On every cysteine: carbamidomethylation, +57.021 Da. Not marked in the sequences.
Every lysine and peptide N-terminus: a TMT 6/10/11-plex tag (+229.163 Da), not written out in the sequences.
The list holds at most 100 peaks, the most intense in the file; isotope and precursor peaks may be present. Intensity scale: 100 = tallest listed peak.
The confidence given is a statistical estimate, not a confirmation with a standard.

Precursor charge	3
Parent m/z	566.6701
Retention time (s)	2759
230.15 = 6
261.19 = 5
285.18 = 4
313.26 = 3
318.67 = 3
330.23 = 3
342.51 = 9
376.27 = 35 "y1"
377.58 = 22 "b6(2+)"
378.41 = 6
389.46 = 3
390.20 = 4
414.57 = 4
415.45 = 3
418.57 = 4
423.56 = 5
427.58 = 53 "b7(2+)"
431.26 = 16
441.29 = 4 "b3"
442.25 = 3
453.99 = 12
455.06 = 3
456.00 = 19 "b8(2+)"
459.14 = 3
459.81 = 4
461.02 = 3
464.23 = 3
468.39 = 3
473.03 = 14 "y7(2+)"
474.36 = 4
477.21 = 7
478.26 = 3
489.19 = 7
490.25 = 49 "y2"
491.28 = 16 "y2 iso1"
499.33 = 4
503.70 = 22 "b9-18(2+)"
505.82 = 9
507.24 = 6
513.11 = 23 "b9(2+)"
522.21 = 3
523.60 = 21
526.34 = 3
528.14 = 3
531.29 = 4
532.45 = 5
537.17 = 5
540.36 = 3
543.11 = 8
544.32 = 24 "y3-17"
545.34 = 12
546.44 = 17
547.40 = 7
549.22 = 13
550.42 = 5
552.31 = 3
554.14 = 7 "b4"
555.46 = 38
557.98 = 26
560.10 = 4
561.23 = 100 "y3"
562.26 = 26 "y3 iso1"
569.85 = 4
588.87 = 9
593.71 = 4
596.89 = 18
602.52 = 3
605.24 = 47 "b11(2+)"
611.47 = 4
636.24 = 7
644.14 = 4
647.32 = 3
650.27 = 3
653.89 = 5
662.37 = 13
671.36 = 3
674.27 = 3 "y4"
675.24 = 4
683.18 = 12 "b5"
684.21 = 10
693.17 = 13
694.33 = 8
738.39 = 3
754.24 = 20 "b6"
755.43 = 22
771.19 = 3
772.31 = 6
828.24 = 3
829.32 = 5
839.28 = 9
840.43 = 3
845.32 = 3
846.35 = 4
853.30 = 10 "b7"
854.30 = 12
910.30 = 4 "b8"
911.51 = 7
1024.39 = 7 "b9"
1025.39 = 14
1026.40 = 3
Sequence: GPGLEAVGNIANK
Estimated probability: 99%
Mods: only the fixed ones
Elemental formula: C69[13C]8H130N18[15N]2O22
Calculated monoisotopic mass: 1696.9878 Da
Intensity explained: 49%
Bonds covered: 10 of 12
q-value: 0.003
Protein: Filamin-B (FLNB, O75369)
Position in protein: 361-373

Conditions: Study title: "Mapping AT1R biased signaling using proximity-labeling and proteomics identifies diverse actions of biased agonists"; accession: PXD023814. Taxonomy: Homo sapiens. Conditions of this sample: material: cells (streptavidin-enriched proximity-labeled proteins); genotype: doxycycline-inducible AT1R-APEX overexpression; extract: biotin-streptavidin enrichment; method: TMT multiplexed labeling, Orbitrap. The enzyme used for digestion was trypsin. Dissociation method: CID. MS2 resolution: low (0.5 m/z tolerance).